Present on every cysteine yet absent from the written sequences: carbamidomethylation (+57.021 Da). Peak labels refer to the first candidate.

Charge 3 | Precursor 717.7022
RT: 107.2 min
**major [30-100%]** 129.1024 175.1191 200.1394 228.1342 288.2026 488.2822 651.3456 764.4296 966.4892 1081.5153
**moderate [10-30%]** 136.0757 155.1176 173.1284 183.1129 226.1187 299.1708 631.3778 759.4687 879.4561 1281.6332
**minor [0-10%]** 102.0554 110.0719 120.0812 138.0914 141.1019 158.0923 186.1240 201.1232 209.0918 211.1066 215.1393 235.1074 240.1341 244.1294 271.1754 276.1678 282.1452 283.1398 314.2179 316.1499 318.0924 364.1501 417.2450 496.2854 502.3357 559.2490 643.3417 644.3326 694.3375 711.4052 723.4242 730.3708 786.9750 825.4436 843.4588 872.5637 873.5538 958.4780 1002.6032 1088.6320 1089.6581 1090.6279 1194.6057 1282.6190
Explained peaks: 175.1191 y1, 288.2026 y2, 417.2450 y3, 488.2822 y4, 651.3456 y5, 764.4296 y6, 879.4561 y7, 966.4892 y8, 1081.5153 y9, 1194.6057 y10, 1281.6332 y11, 228.1342 b2, 299.1708 b3, 694.3375 b13²⁺, 158.0923 y1-NH3, 211.1066 b2-NH3, 282.1452 b3-NH3, 200.1394 a2, 271.1754 a3, 173.1284 SL-CO internal, 183.1129 SL-H2O internal, 186.1240 KG internal, 201.1232 SL internal, 235.1074 YA internal, 314.2179 KGK internal, 316.1499 SLD internal, 318.0924 DSD internal, 364.1501 YAE internal, 102.0554 imm. E, 136.0757 imm. Y
Hits:
1) NLAKGKEESLDSDLYAELR, probability 0.99
Calculated monoisotopic mass: 2150.0855 Da | Matched intensity: 64% | Source protein: Platelet basic protein (PPBP, P02775) | Residues: 44-62 | Organism: Homo sapiens

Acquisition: The sample material stems from Homo sapiens. PBMCs cultured untreated; cytoplasmic protein fraction isolated, digested and analysed by LC-MS/MS on a Q Exactive high-resolution mass spectrometer. Recorded for this sample: material: peripheral blood mononuclear cells; treatment: untreated control; extract: cytoplasmic proteins; method: LC-MS/MS, Q Exactive. Cleaved with trypsin. Ion dissociation was performed by HCD.